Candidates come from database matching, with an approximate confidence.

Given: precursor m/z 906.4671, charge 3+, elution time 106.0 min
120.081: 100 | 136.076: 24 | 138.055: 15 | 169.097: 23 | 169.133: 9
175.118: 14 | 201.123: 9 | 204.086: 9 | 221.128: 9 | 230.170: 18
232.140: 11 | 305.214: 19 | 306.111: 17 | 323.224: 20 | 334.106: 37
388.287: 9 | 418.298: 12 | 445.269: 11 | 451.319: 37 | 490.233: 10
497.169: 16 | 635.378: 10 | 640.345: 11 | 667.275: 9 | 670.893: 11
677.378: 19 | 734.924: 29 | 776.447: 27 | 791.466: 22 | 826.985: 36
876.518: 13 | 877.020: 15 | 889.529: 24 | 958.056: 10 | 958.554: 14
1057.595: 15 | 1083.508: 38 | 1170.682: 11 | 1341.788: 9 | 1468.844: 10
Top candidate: [TMTpro]-SGVEVLFNELEIPVEEYSFGR
How sure: probable
Formula: C118[13C]7H190N26[15N]2O39; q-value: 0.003; Protein's organism: Homo sapiens; Observed mass: 2716.379 Da; Order not shown by the fragments: S1-E4, F7-I12, P13-F19
Peaks accounted for: 120.081 is immonium F, 136.076 is immonium Y, 175.118 is y1, 232.140 is y2, 305.214 is cleaved tag, 677.378 is b4, 776.447 is b5, 889.529 is b6, 1083.508 is y9

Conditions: The biological source of the sample is Homo sapiens. Peptides were generated by digestion with trypsin. Instrument: Orbitrap Exploris 480, HCD.